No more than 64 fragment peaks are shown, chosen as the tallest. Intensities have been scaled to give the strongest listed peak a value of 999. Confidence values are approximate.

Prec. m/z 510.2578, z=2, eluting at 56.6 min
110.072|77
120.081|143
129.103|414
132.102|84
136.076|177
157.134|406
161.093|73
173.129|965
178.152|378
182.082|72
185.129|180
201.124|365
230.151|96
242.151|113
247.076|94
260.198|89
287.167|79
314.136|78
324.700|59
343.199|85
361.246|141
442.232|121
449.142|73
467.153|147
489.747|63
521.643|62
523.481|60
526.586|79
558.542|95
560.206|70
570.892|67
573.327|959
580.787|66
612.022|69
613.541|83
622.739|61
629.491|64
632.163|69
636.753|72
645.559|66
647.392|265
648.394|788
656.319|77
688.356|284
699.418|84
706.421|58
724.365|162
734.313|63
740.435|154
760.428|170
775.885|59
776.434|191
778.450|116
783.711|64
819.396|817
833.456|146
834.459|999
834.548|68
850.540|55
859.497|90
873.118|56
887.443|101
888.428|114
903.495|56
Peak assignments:
y1	132.102
y2	260.198
y3	361.246
y5	573.327
y5++	287.167
y6	688.356
y7	819.396
b2	201.124
a2	173.129
PDT internal	314.136
PDTK internal	442.232
Proposed sequence: SLMDPDTKL
Conf.: 0.99
Competing matches: nothing close
PTMs: none | Elemental formula: C43H74N10O16S | Calculated monoisotopic mass: 1018.5005 Da | Explained intensity: 34% | Backbone bonds with an ion: 6 of 8 | Source protein: Actin-related protein 2/3 complex subunit 3 (ARPC3, O15145) | Protein's organism: Homo sapiens | Neutral mass: 1018.501 Da | Residues the ladder does not order: S1-L2, P5-D6
Looks chimeric with: ALGEPLYRV [z=2] - b2 185.129, b3 242.151, y5 647.392, y6 776.434, y7 833.456

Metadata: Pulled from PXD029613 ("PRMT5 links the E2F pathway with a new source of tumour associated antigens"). organism=Homo sapiens. Experimental condition: strain: HCT116; material: colon cancer cells. The peptides went into the measurement without being digested by a protease. The mass spectrometer was Orbitrap Fusion Lumos.